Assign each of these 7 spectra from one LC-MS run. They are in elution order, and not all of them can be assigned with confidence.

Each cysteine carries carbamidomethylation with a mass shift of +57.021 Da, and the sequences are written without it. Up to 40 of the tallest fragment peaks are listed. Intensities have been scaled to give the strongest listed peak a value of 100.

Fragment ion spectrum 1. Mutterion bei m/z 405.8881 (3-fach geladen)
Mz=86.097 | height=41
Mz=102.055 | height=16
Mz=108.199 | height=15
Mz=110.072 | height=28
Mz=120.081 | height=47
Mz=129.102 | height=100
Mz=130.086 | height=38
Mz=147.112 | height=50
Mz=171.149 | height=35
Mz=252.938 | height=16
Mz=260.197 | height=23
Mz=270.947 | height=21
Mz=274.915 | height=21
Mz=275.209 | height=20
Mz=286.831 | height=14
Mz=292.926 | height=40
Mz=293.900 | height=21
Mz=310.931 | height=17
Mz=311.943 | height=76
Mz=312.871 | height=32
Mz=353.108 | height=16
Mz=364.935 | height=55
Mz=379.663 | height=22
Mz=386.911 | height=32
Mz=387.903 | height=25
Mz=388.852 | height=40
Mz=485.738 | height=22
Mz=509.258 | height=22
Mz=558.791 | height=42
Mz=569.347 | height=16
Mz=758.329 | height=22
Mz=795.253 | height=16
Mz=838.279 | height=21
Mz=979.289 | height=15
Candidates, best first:
1. VVYRGDEHIK, very likely, 90%
Theoretical neutral mass: 1214.6408 Da
Precursor error: +1.4 ppm
Intensity explained: 38%
Bond coverage: 4 of 9
Neutral mass: 1214.642 Da
Peak annotations: 86.097 imm L/I, 102.055 imm E, 110.072 imm H, 129.102 y1-H2O, 130.086 y1-NH3, 147.112 y1, 171.149 a2, 260.197 y2, 509.258 y8^2, 558.791 y9^2

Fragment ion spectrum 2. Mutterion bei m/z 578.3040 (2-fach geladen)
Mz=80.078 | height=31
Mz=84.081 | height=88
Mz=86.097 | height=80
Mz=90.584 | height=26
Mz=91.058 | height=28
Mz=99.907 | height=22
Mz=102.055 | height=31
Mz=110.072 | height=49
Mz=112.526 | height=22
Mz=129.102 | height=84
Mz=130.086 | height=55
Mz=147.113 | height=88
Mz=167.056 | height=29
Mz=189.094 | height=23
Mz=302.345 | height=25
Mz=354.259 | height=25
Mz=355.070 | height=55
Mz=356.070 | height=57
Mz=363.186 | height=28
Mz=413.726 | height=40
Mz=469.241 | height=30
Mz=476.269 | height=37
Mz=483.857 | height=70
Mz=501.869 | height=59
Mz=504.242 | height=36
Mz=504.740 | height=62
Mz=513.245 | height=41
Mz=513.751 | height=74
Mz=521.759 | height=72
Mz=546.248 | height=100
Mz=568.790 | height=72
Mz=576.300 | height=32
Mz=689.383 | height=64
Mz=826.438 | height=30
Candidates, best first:
1. LSEHLNVSEK, near certain, 98%
Theoretical neutral mass: 1154.5932 Da
Precursor error: +0.3 ppm
Intensity explained: 49%
Bond coverage: 6 of 9
Neutral mass: 1154.593 Da
Peak annotations: 84.081 imm K-NH3, 86.097 imm L/I, 102.055 imm E, 110.072 imm H, 129.102 y1-H2O, 130.086 y1-NH3, 147.113 y1, 363.186 y3, 413.726 y7^2, 469.241 y8-H2O^2, 513.245 y9-NH3^2, 521.759 y9^2, 576.300 y5, 689.383 y6, 826.438 y7

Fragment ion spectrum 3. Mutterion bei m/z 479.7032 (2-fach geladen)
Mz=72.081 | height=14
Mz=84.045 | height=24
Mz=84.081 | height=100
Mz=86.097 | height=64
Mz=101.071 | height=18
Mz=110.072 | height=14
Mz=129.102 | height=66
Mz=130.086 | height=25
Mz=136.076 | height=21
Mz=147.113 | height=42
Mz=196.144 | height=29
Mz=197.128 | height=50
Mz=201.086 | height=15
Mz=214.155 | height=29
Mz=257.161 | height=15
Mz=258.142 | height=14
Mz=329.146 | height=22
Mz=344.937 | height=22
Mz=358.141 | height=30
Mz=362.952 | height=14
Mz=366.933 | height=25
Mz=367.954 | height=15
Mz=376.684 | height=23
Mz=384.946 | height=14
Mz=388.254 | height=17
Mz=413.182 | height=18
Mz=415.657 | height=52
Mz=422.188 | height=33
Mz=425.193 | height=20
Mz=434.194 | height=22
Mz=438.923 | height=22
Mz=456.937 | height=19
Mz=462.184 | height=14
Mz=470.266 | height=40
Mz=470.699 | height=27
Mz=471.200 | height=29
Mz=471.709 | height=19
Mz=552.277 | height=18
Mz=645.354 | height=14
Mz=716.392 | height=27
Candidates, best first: no peptide assigned
Neutral mass: 957.392 Da

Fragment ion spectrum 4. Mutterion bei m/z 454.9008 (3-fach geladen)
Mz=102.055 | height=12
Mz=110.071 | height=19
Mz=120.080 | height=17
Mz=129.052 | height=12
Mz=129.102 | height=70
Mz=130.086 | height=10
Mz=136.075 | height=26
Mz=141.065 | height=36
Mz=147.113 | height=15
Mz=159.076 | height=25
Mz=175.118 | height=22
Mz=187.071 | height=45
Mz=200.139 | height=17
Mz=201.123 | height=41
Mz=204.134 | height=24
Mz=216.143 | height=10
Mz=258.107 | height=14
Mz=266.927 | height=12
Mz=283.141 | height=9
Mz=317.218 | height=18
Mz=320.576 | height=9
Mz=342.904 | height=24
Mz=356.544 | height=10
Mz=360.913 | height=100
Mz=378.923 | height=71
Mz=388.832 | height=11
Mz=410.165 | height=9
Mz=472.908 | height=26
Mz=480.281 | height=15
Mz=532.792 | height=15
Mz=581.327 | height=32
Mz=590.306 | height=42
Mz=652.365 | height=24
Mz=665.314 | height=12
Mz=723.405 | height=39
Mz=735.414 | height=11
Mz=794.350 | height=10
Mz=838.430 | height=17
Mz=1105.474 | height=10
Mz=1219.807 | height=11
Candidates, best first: no peptide assigned
Neutral mass: 1361.681 Da

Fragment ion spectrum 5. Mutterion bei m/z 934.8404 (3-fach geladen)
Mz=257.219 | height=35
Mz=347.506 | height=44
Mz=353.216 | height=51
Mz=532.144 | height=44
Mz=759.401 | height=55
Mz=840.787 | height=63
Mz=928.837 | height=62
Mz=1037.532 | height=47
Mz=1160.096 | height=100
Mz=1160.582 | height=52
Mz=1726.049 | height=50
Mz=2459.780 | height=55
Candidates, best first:
1. LGISLSGTGKELEKRPYAPGPHGPGQR, toss-up, 60%
Neutral mass: 2801.499 Da
Peak annotations: 353.216 b4-H2O, 759.401 y14^2, 928.837 precursor-H2O^3, 1037.532 y19^2, 1160.096 y22^2

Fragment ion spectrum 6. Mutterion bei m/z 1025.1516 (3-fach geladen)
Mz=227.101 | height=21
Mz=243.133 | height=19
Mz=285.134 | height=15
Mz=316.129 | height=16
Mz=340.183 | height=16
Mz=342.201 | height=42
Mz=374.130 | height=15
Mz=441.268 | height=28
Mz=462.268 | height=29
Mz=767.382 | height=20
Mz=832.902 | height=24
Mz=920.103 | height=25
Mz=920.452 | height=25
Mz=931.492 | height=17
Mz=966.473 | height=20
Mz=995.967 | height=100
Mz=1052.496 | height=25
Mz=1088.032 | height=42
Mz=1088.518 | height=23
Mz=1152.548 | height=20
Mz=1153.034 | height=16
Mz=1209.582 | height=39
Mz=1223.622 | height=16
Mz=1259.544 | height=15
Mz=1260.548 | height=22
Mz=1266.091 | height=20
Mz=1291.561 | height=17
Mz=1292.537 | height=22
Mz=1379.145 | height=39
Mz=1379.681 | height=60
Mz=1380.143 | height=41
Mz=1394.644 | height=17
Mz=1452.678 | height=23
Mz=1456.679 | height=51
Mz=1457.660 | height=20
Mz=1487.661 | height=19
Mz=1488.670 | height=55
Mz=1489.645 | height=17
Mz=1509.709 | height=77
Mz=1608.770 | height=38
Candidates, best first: unidentified
Neutral mass: 3072.433 Da

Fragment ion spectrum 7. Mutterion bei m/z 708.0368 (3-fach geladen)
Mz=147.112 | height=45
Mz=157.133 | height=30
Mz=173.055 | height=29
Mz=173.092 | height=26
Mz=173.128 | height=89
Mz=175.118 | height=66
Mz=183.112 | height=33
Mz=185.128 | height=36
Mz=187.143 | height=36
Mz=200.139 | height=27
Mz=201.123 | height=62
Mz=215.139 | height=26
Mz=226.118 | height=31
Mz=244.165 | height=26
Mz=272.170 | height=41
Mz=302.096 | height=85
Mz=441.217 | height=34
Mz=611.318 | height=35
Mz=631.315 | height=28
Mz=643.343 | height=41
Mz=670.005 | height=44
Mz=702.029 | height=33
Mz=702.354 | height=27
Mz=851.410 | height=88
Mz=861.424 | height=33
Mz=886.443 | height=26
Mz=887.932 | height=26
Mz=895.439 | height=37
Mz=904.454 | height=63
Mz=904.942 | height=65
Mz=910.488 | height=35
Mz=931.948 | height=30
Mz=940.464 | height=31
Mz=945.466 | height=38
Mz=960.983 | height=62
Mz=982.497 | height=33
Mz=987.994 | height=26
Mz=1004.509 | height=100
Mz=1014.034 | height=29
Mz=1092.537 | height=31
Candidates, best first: no confident match
Neutral mass: 2121.089 Da

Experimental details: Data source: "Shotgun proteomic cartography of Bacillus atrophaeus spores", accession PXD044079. Species: Bacillus atrophaeus ATCC 9372. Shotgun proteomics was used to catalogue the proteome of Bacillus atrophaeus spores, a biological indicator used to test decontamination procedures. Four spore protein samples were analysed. enzyme=trypsin. Measurements were performed with Q Exactive HF as the instrument.